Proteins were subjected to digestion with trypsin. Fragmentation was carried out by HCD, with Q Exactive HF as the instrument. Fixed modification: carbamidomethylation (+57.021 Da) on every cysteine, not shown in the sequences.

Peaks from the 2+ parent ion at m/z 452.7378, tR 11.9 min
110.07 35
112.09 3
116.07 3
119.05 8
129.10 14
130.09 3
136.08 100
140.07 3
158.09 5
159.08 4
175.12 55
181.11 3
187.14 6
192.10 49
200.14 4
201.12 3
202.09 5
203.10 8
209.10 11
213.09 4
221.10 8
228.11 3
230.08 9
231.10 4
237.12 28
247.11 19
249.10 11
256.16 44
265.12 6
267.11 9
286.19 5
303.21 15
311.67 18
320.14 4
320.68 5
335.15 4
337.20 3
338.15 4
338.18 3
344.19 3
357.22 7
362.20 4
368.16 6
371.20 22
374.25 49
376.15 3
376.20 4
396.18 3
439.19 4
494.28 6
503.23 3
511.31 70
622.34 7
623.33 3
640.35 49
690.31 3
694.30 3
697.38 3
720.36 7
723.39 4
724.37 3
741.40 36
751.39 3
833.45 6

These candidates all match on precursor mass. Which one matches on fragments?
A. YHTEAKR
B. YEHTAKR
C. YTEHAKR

Answer: C
Series b and y, matched ions: 5 for A, 5 for B and 10 for C.

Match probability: 99%
Assignments: 110.07 immonium H; 112.09 immonium R-17; 136.08 immonium Y; 158.09 y1-17; 175.12 y1; 181.11 internal HA-28; 200.14 internal AK; 203.10 internal TE-28; 209.10 internal HA; 213.09 internal TE-18; 231.10 internal TE; 237.12 a2; 247.11 b2-18; 249.10 internal EH-18; 256.16 y4(2+); 265.12 b2; 267.11 internal EH; 286.19 y2-17; 303.21 y2; 311.67 y5-18(2+); 320.14 internal EHA-18; 320.68 y5(2+); 337.20 internal HAK; 338.15 internal EHA; 357.22 y3-17; 362.20 y6-18(2+); 368.16 internal TEH; 371.20 y6(2+); 374.25 y3; 376.15 b3-18; 439.19 internal TEHA; 494.28 y4-17; 511.31 y4; 622.34 y5-18; 623.33 y5-17; 640.35 y5; 723.39 y6-18; 724.37 y6-17; 741.40 y6